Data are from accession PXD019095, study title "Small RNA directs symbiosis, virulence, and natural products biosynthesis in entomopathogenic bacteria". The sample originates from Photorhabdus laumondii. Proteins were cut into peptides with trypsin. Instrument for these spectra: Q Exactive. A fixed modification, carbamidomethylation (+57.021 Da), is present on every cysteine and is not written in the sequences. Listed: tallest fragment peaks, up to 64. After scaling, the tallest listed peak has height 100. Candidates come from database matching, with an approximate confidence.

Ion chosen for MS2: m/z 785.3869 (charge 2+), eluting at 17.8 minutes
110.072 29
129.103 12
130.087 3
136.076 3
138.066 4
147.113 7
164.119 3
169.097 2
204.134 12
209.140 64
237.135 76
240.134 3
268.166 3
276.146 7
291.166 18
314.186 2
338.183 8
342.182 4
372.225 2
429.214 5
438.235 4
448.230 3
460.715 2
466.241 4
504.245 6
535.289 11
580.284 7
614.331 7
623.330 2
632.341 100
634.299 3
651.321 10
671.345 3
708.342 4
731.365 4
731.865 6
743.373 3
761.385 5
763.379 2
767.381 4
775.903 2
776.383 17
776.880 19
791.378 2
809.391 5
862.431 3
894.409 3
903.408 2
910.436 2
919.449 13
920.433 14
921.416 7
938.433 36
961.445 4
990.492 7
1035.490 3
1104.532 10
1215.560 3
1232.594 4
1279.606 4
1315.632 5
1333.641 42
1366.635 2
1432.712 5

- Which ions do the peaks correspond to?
  y1 +K = 147.113 | y2 +G = 204.134 | y3 +S = 291.166 | y4 +F = 438.235 | y5 +P = 535.289 | y6 +P = 632.341 | y7 +E = 761.385 | y8 +T = 862.431 | y9 +G = 919.449 | y10 +A = 990.492 | y11 +N = 1104.532 | y12 +Q = 1232.594 | y13 +T = 1333.641 | y14 +V = 1432.712 | b2 +HV = 237.135 | b3 +T = 338.183 | b4 +Q = 466.241 | b5 +N = 580.284 | b6 +A = 651.321 | b7 +G = 708.342 | b8 +T = 809.391 | b9 +E = 938.433 | b10 +P = 1035.490 | b12 +PF = 1279.606 | b13 +S = 1366.635 | y1-H2O = 129.103 | y1-NH3 = 130.087 | y6-H2O = 614.331 | y7-H2O = 743.373 | y12-NH3 = 1215.560 | y13-H2O = 1315.632 | b4-H2O = 448.230 | b6-NH3 = 634.299 | b8-H2O = 791.378 | b9-H2O(2+) = 460.715 | a2 = 209.140 | a6 = 623.330 | a9 = 910.436 | parent-H2O(2+) = 776.383 | parent-NH3(2+) = 776.880 | PPF internal = 342.182 | PPFS internal = 429.214 | H immonium = 110.072

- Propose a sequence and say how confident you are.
  HVTQNAGTEPPFSGK
Reliability: secure